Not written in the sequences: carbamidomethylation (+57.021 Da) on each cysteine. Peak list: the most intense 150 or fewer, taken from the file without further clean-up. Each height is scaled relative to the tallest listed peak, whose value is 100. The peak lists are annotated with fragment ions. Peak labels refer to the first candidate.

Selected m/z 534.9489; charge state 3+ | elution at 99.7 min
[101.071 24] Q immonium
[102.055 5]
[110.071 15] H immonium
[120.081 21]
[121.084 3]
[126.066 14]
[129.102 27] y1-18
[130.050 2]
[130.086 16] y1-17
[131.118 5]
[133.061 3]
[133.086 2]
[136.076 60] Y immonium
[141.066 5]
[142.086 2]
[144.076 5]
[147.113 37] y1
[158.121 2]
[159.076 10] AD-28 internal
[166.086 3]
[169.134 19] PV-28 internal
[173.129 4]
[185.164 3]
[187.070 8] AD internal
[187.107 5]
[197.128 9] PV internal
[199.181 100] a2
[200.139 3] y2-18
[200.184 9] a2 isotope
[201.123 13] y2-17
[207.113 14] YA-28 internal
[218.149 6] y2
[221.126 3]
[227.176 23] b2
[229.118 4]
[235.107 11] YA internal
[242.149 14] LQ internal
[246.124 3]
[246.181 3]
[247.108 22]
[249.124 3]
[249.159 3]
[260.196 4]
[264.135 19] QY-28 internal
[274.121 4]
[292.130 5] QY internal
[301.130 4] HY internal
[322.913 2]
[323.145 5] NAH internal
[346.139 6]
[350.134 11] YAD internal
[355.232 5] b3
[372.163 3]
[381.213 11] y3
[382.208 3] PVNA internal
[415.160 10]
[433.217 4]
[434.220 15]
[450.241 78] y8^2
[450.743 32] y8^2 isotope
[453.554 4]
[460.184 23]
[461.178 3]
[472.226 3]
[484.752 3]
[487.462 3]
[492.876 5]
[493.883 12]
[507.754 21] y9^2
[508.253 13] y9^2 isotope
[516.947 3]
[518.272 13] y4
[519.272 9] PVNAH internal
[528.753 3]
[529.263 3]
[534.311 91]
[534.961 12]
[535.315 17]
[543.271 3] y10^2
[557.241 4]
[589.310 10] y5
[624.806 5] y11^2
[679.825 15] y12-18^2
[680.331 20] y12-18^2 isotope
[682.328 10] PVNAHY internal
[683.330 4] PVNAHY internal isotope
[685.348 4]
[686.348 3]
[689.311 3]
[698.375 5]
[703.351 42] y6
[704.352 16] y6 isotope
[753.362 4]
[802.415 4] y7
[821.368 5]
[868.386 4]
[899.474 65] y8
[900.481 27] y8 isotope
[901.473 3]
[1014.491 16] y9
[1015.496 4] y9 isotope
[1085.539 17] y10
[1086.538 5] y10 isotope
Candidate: LLQYADPVNAHYAK (99%)
Theoretical neutral mass: 1601.8202 Da
Intensity explained: 70%
Bond coverage: 12 of 13
Protein: Polypyrimidine tract-binding protein 3 (PTBP3, O95758)
Position in protein: 223-236

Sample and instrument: The sample originates from Homo sapiens. Conditions of this sample: material: colorectal tissue, microdissected cells (FFPE); clinical group: cancer. Fragmentation | HCD.